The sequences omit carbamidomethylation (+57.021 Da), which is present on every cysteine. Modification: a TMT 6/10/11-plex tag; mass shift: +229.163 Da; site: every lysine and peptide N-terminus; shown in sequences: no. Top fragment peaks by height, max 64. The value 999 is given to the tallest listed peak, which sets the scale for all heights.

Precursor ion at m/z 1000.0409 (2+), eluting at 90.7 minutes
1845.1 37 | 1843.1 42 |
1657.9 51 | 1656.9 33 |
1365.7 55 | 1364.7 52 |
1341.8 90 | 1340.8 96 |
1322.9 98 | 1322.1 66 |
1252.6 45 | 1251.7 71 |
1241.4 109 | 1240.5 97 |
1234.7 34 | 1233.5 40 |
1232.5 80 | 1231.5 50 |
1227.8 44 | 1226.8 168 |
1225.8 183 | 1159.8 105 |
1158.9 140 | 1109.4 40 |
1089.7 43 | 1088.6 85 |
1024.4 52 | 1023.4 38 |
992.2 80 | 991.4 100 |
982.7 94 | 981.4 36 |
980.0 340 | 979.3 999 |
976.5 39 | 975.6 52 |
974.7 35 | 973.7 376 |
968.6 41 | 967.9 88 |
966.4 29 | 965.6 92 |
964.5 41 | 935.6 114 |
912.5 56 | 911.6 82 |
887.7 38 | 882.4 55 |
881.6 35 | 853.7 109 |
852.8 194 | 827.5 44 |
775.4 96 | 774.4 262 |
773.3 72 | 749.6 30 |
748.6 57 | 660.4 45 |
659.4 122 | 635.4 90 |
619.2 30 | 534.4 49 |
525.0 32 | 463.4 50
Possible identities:
- INSDDSNLYLTASK: 0.99
Modified residues: only the fixed ones
Chemical formula: C81[13C]8H145N19[15N]2O30
Calculated monoisotopic mass: 1998.0675 Da
Intensity explained: 33%
Backbone bonds with an ion: 9 of 13
Peak identities:
* 463.4 = y(2)
* 534.4 = y(3)
* 635.4 = y(4)
* 659.4 = b(4)
* 660.4 = b(4) M+1
* 748.6 = y(5)
* 749.6 = y(5) M+1
* 774.4 = b(5)
* 775.4 = b(5) M+1
* 911.6 = y(6)
* 912.5 = y(6) M+1
* 975.6 = b(7)
* 976.5 = b(7) M+1
* 991.4 = parent-H2O²⁺
* 1088.6 = b(8)
* 1089.7 = b(8) M+1
* 1225.8 = y(9)
* 1226.8 = y(9) M+1
* 1251.7 = b(9)
* 1252.6 = b(9) M+1
* 1340.8 = y(10)
* 1341.8 = y(10) M+1
* 1364.7 = b(10)
* 1365.7 = b(10) M+1
* 1656.9 = y(13)

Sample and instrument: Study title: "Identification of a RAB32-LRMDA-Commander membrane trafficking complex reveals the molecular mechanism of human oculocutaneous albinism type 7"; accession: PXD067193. Sample origin: Homo sapiens. Sample conditions: material: GFP-trap pulldown from cultured cells; treatment: GFP-trap pull-down; method: TMT 10plex, high-pH fractionated, SPS-MS3, Proteome Discoverer result file. Protease: trypsin. Method used for fragmentation: CID. The fragment scans are low resolution (about ±0.5 m/z).